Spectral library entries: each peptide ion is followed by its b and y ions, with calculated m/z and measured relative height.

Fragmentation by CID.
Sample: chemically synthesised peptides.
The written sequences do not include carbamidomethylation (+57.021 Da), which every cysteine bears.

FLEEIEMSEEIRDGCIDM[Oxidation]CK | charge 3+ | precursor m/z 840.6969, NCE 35
261.160 90 b2
285.107 8 y4++
307.143 6 y2
390.202 110 b3
450.175 33 y7++
454.179 159 y3
507.688 18 y8++
519.245 124 b4
569.206 90 y4
632.329 222 b5
682.290 73 y5
706.802 95 y11++
753.861 168 b12++
761.372 186 b6
771.323 129 y12++
811.374 143 b13++
814.839 349 y13++
880.360 394 y14++
892.412 185 b7
899.342 95 y7
919.900 44 b15++
944.881 999 y15++
976.442 85 b16++
979.444 137 b8
1014.369 70 y8
1107.474 11 b18++
1108.487 104 b9
1237.529 41 b10
1283.554 35 y10
1350.613 47 b11
1506.714 14 b12
1621.741 7 b13

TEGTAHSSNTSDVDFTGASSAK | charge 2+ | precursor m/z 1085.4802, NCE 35
305.182 5 y3
389.167 10 b4
392.214 95 y4
460.204 10 b5
463.251 34 y5
520.273 151 y6
537.228 1 b11++
549.259 1 y11++
592.775 2 y12++
597.263 247 b6
621.320 226 y7
643.299 1 y13++
644.276 1 b13++
684.295 187 b7
700.320 4 y14++
701.789 16 b14++
768.389 822 y8
771.327 84 b8
775.324 8 b15++
787.352 11 y16++
854.358 20 b17++
855.882 691 y17++
883.416 505 y9
885.370 168 b9
889.877 24 b18++
891.400 191 y18++
933.393 48 b19++
941.924 58 y19++
970.435 999 y20++
976.909 36 b20++
982.484 586 y10
986.417 120 b10
1012.427 40 b21++
1034.956 31 y21++
1073.449 45 b11
1097.511 125 y11
1184.543 339 y12
1188.476 478 b12
1285.591 277 y13
1287.545 336 b13
1399.634 245 y14
1402.572 611 b14
1486.666 521 y15
1549.640 194 b15
1573.698 812 y16
1650.688 94 b16
1707.709 35 b17
1710.757 170 y17
1778.746 127 b18
1781.794 29 y18
1865.778 51 b19
1882.841 2 y19
1939.863 7 y20
1952.810 14 b20

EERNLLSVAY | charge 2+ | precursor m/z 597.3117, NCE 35
182.081 113 y1
253.118 347 y2
259.092 9 b2
352.187 59 y3
378.206 1 b6++
415.194 21 b3
439.219 176 y4
468.269 6 y8++
471.256 202 b8++
506.775 999 b9++
529.237 11 b4
532.790 6 y9++
552.303 51 y5
642.321 31 b5
665.387 4 y6
755.405 306 b6
779.430 6 y7
842.437 110 b7
935.531 11 y8
941.505 513 b8
1012.542 162 b9

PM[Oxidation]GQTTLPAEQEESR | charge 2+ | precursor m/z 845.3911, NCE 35
245.095 10 b2
262.151 15 y2
302.117 11 b3
391.194 19 y3
430.175 73 b4
473.217 4 y8++
520.236 20 y4
531.223 22 b5
580.283 2 y10++
632.271 18 b6
648.295 74 y5
723.347 4 y13++
745.355 107 b7
777.337 32 y6
796.865 11 y14++
848.374 1 y7
913.445 6 b9
945.427 999 y8
1042.487 25 b10
1058.511 164 y9
1159.559 111 y10
1170.546 13 b11
1260.607 110 y11
1299.589 10 b12
1388.665 11 y12
1428.631 27 b13
1445.687 106 y13
1515.663 5 b14
1592.722 2 y14

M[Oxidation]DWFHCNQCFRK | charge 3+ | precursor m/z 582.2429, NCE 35
263.070 159 b2
303.214 32 y2
305.660 29 y4++
367.142 26 b5++
369.689 19 y5++
426.711 28 y6++
447.157 34 b6++
449.149 247 b3
450.282 143 y3
504.179 92 b7++
506.726 278 y7++
568.208 128 b8++
575.256 606 y8++
596.217 37 b4
610.313 180 y4
648.790 980 y9++
733.276 373 b5
738.372 48 y5
741.830 999 y10++
799.343 417 y11++
799.808 417 b11++
852.414 18 y6
893.307 14 b6
1007.350 6 b7
1012.445 23 y7
1295.439 2 b9
1296.573 3 y9

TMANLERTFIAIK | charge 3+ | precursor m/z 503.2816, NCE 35
147.113 1 y1
166.121 1 y3++
222.663 1 y4++
233.095 54 b2
260.197 2 y2
296.197 1 y5++
304.133 4 b3
331.234 2 y3
346.721 1 y6++
418.175 2 b4
424.771 5 y7++
444.318 8 y4
459.229 4 b8++
489.293 13 y8++
531.260 3 b5
532.763 3 b9++
545.835 13 y9++
589.305 2 b10++
591.386 3 y5
602.856 50 y10++
624.824 8 b11++
638.375 999 y11++
660.302 2 b6
681.366 5 b12++
692.434 3 y6
703.895 66 y12++
816.403 2 b7
848.535 2 y7
917.451 1 b8
1064.519 1 b9
1248.641 1 b11

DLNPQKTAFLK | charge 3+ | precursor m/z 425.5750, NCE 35
147.113 13 y1
229.118 218 b2
239.655 4 y4++
260.197 12 y2
290.179 8 y5++
343.161 77 b3
348.687 19 b6++
354.226 66 y6++
399.211 36 b7++
407.265 180 y3
418.255 16 y7++
434.730 5 b8++
440.214 5 b4
466.782 484 y8++
478.302 58 y4
508.264 7 b9++
523.803 999 y9++
564.806 11 b10++
568.273 11 b5
579.350 60 y5
580.345 53 y10++
696.367 8 b6
707.445 4 y6
797.415 3 b7
835.504 1 y7
868.452 2 b8

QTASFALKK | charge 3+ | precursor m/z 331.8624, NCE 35
138.108 16 y2++
147.113 104 y1
194.650 81 y3++
230.114 480 b2
230.168 480 y4++
275.208 73 y2
301.151 19 b3
303.702 308 y5++
347.218 953 y6++
382.737 999 y7++
388.183 248 b4
388.292 248 y3
424.237 221 b8++
433.261 262 y8++
459.329 202 y4
535.251 32 b5
606.288 20 b6
606.397 20 y5
693.429 4 y6
719.372 2 b7

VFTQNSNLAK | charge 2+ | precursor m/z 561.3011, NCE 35
218.150 53 y2
247.144 224 b2
266.658 1 y5++
331.234 36 y3
348.192 79 b3
387.709 12 y7++
438.233 510 y8++
445.277 52 y4
476.250 46 b4
511.767 187 y9++
532.309 124 y5
590.293 38 b5
646.352 218 y6
677.325 17 b6
774.410 186 y7
791.368 20 b7
875.458 999 y8
904.452 57 b8
975.489 57 b9
1022.527 30 y9

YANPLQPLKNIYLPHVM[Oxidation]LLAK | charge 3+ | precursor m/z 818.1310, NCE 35
235.108 10 b2
296.180 13 y5++
331.234 48 y3
349.151 105 b3
414.244 105 y7++
444.318 19 y4
446.203 25 b4
462.770 670 y8++
513.293 50 b9++
519.312 102 y9++
559.287 91 b5
570.314 65 b10++
591.353 131 y5
626.856 168 b11++
657.386 66 y11++
687.346 463 b6
690.422 146 y6
708.388 332 b12++
714.408 157 y12++
764.930 293 b13++
778.455 177 y13++
784.399 232 b7
827.481 164 y7
897.483 83 b8
924.534 999 y8
931.520 136 b16++
947.553 136 y16++
1025.578 45 b9
1037.618 207 y9
1052.621 239 y18++
1118.122 146 b19++
1153.640 189 b20++
1200.681 211 y10
1252.705 68 b11
1313.765 29 y11
1415.768 30 b12
1427.808 32 y12
1528.852 143 b13

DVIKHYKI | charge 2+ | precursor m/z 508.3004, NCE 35
215.103 86 b2
260.197 71 y2
297.174 4 b5++
328.187 31 b3
344.711 28 y5++
378.706 17 b6++
401.253 240 y6++
423.260 66 y3
442.753 999 b7++
450.787 246 y7++
456.282 27 b4
560.319 147 y4
593.341 24 b5
688.414 146 y5
756.404 168 b6
801.498 109 y6
884.499 29 b7
900.567 5 y7

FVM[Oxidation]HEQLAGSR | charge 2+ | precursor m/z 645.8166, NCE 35
247.144 44 b2
252.150 18 y5++
262.151 18 y2
316.180 22 y6++
319.172 160 y3
390.210 193 y4
394.180 134 b3
449.230 168 y8++
451.215 16 b7++
503.294 258 y5
515.245 21 b9++
522.748 999 y9++
531.238 103 b4
572.282 182 y10++
631.352 408 y6
660.281 109 b5
760.395 389 y7
788.340 84 b6
897.454 599 y8
901.424 105 b7
972.461 116 b8
1029.482 28 b9
1044.489 117 y9
1116.514 18 b10
1143.557 1 y10

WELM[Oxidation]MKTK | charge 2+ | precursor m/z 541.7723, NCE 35
147.113 1 y1
248.160 120 y2
254.152 17 y4++
316.129 388 b2
327.669 8 y5++
376.255 47 y3
384.211 80 y6++
418.196 12 b6++
429.213 83 b3
448.733 45 y7++
468.720 43 b7++
507.296 130 y4
576.249 56 b4
654.331 234 y5
707.289 62 b5
767.415 999 y6
835.384 102 b6
896.458 192 y7
936.432 130 b7